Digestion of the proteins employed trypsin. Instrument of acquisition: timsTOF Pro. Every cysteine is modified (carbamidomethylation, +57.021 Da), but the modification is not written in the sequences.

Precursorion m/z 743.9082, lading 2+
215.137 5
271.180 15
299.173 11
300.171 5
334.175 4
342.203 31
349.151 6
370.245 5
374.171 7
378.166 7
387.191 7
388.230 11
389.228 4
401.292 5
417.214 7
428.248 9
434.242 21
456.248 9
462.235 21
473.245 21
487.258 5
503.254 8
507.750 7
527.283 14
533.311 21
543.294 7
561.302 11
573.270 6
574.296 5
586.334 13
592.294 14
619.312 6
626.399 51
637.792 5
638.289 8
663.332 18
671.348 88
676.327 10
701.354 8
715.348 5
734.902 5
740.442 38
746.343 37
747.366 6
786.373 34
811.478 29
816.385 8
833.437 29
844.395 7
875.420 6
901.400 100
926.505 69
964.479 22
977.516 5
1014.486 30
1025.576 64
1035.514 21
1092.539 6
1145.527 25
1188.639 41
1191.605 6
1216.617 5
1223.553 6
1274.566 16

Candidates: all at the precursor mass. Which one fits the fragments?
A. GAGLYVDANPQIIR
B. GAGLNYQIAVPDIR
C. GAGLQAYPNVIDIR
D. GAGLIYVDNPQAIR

GAGLYVDANPQIIR, option A.

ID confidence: 99%
Annotation:
| m/z | ion |
|---|---|
| 626.399 | y5 |
| 740.442 | y6 |
| 811.478 | y7 |
| 926.505 | y8 |
| 1025.576 | y9 |
| 1188.639 | y10 |
| 299.173 | b4 |
| 462.235 | b5 |
| 561.302 | b6 |
| 676.327 | b7 |
| 747.366 | b8 |
| 271.180 | y2-NH3 |
| 543.294 | b6-H2O |
| 434.242 | a5 |
| 533.311 | a6 |
| 734.902 | precursor-H2O^2 |
| 334.175 | internal GLY |
| 378.166 | internal YVD |
Probable co-eluting peptide: VIEMIDDPADNVR, charge 2, m/z 743.87; its peaks: b3 342.203, y3 388.230, b4 473.245, y4 503.254, y5 574.296, y6 671.348, b6 701.354, y7 786.373, b7 816.385, y8 901.400, y9 1014.486, y10 1145.527, y11 1274.566